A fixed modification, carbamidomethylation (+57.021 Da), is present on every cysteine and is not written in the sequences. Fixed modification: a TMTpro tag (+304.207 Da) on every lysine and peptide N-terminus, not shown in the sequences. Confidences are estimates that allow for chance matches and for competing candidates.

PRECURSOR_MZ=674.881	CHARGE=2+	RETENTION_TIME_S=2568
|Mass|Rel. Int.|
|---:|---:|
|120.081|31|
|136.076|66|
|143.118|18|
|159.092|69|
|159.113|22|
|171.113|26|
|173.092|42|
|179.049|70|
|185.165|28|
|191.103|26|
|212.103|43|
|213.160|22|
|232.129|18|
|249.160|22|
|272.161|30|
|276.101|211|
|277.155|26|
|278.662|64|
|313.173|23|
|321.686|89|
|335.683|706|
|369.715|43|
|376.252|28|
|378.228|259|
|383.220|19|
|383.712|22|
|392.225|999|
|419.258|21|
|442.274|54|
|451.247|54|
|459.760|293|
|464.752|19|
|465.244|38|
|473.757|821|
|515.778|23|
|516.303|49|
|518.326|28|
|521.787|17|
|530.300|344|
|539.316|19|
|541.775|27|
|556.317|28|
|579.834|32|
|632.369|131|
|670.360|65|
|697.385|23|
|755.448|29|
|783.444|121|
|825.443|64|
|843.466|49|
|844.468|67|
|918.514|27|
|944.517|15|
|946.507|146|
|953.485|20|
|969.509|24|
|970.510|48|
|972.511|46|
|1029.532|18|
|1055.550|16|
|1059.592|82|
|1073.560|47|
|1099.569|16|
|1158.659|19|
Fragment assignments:
ion	m/z
y2	191.103
b1	442.274
b2	556.317
b3	670.360
b4	783.444
b4(2+)	392.225
b5	946.507
b5(2+)	473.757
b6	1059.592
b6(2+)	530.300
b7	1158.659
b7(2+)	579.834
y2-H2O	173.092
y3-H2O	272.161
b4-H2O(2+)	383.220
b4-NH3(2+)	383.712
b5-H2O(2+)	464.752
b5-NH3(2+)	465.244
b6-NH3(2+)	521.787
a4	755.448
a5	918.514
VA-CO internal	143.118
VA internal	171.113
LV-CO internal	185.165
LV internal	213.160
LY-CO internal	249.160
LY internal	277.155
immonium Y	136.076
Suggested sequence: HNNLYLVAT
How sure: secure, 99%
PTMs: only the fixed ones | Calculated monoisotopic mass: 1347.7471 Da | Share of listed intensity explained: 53% | Bonds covered: 7 of 8 | Protein's organism: Mus musculus | Precursor neutral mass: 1347.747 Da | Termini: one end was not made by the enzyme

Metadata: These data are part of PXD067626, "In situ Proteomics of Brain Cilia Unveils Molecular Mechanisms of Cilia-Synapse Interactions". The sample analysed here came from Mus musculus. Conditions of this sample: extract: streptavidin-enriched biotinylated proteins; fraction: fraction 6. The protease used was trypsin. The peptide ions were fragmented by HCD.